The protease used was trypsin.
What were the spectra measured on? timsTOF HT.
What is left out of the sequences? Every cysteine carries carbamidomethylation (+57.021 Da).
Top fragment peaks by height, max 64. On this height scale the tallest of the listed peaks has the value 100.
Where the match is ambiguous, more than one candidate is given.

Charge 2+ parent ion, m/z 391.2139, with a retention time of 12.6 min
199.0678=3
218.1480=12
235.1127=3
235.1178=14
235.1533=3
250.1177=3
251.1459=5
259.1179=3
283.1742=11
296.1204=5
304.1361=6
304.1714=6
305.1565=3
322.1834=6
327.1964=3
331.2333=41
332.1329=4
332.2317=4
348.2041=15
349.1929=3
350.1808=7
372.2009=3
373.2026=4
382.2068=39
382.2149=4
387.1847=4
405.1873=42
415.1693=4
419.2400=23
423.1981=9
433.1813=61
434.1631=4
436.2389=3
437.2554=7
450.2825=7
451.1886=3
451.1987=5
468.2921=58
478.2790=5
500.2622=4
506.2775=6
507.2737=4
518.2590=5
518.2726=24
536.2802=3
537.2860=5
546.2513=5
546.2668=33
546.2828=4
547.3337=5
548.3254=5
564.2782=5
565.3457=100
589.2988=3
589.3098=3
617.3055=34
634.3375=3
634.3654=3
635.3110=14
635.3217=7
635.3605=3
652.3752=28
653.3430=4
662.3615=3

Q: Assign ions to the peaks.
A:
m/z 218.1480: y2+ +AK
m/z 331.2333: y3+ +L
m/z 468.2921: y4+ +H
m/z 565.3457: y5+ +P
m/z 283.1742: y5++
m/z 652.3752: y6+ +S
m/z 451.1886: b4+
m/z 564.2782: b5+ +L
m/z 635.3110: b6+ +A
m/z 450.2825: y4-H2O+
m/z 548.3254: y5-NH3+
m/z 634.3654: y6-H2O+
m/z 635.3605: y6-NH3+
m/z 199.0678: b2-H2O+
m/z 296.1204: b3-H2O+
m/z 433.1813: b4-H2O+
m/z 546.2668: b5-H2O+
m/z 617.3055: b6-H2O+
m/z 423.1981: a4+
m/z 536.2802: a5+
m/z 382.2068: precursor-H2O++
m/z 235.1178: int(PH)
m/z 322.1834: int(HLA)
m/z 348.2041: int(PHL)
m/z 419.2400: int(PHLA)

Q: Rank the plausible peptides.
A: ESPHLAK, probability 99%

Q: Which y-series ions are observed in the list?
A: y2, y3, y4, y5 and y6.